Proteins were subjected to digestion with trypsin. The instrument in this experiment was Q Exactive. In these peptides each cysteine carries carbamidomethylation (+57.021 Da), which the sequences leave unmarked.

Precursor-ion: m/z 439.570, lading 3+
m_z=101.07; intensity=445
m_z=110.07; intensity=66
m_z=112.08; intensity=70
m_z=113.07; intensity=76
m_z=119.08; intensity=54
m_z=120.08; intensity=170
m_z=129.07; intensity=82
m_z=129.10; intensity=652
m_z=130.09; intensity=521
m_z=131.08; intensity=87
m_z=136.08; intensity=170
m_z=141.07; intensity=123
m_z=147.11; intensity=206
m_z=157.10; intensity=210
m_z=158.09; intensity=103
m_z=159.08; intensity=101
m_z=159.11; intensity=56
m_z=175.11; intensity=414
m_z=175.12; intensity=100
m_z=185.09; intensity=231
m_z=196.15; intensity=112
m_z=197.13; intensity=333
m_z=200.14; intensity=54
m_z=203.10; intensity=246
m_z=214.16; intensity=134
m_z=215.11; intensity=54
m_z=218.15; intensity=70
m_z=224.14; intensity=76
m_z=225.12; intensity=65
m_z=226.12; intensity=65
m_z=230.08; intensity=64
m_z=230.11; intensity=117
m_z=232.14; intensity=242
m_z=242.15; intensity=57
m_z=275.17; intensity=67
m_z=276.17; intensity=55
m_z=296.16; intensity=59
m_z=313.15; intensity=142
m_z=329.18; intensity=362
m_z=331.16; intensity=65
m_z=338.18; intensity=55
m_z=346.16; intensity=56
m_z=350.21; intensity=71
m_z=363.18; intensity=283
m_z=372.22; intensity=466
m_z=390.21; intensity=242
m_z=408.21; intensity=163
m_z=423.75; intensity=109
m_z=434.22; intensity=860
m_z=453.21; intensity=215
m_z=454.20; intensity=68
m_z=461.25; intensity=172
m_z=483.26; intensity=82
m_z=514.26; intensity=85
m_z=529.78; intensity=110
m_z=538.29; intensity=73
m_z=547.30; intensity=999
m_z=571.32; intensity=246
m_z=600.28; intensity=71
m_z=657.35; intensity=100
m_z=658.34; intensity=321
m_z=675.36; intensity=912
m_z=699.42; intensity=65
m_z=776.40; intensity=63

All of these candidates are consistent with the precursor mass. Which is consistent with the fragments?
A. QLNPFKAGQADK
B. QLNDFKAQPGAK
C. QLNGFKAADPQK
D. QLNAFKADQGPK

Option B, QLNDFKAQPGAK. How many b and y ions does each candidate match? 3 for A, 10 for B, 5 for C and 3 for D.

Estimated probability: 99%
Annotated peaks: [(101.07, "a1"), (120.08, "imm F"), (129.10, "y1-H2O"), (130.09, "y1-NH3"), (147.11, "y1"), (200.14, "y2-H2O"), (214.16, "a2"), (218.15, "y2"), (224.14, "b2-H2O"), (225.12, "b2-NH3"), (226.12, "internal-PGA"), (242.15, "b2"), (275.17, "y3"), (338.18, "b3-H2O"), (350.21, "y7++"), (372.22, "y4"), (423.75, "y8++"), (453.21, "b4-H2O"), (454.20, "b4-NH3"), (483.26, "y5-NH3"), (538.29, "y10++"), (571.32, "y6"), (600.28, "b5-H2O"), (699.42, "y7")]